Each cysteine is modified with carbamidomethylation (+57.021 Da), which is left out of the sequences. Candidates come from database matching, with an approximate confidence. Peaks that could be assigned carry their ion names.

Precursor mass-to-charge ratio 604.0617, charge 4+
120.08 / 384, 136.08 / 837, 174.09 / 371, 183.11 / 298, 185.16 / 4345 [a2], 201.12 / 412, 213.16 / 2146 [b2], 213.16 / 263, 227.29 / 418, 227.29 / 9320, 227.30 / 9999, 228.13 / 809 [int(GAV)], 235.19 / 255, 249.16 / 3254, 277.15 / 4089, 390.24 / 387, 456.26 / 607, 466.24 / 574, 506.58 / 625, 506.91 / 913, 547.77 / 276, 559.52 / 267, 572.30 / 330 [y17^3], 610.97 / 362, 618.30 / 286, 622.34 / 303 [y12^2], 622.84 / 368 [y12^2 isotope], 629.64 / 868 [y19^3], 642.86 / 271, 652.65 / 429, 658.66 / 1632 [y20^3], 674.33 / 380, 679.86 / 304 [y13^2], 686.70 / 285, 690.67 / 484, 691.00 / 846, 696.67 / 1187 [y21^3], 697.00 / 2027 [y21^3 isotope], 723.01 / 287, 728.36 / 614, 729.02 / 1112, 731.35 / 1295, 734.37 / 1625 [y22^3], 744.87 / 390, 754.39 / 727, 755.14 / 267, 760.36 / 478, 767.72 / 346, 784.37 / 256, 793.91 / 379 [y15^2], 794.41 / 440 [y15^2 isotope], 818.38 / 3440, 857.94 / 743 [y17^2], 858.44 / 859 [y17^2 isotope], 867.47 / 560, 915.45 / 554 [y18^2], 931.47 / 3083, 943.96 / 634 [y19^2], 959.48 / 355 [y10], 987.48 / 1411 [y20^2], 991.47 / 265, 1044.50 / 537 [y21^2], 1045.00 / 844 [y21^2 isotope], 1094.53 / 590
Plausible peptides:
1. LVINSGN[Deamidated]GAVEDRKPSGLNGEASK (prob. 0.40)
2. something else (prob. 0.60)
Measured neutral mass: 2412.218 Da

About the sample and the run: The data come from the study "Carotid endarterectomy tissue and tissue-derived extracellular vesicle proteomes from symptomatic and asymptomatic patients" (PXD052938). Species sampled: Homo sapiens. Digestion: trypsin. Instrument = Orbitrap Exploris 480; fragmentation = HCD.